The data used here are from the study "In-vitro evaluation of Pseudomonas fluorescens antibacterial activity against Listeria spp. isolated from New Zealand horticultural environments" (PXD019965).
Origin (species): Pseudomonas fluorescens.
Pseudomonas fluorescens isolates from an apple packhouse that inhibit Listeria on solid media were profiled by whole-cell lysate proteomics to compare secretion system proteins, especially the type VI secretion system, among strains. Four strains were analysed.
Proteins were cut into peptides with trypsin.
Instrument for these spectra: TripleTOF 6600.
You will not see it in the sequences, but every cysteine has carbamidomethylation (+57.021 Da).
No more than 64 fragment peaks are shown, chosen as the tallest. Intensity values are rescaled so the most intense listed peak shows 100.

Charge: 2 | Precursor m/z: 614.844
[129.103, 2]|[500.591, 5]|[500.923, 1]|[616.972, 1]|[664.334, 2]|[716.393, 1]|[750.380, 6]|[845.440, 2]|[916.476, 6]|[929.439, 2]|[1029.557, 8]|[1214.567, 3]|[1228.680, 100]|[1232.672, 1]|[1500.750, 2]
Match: AKLAEAEQALGK
Match confidence: strong
Modified residues: none
Monoisotopic mass: 1227.6823 Da
Intensity explained: 14%
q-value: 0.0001
Stretches of unproven order: A1-K2, A6-K12
Fragment assignments:
- y7, 716.393
- y8, 845.440
- y9, 916.476
- y10, 1029.557
- y1-H2O, 129.103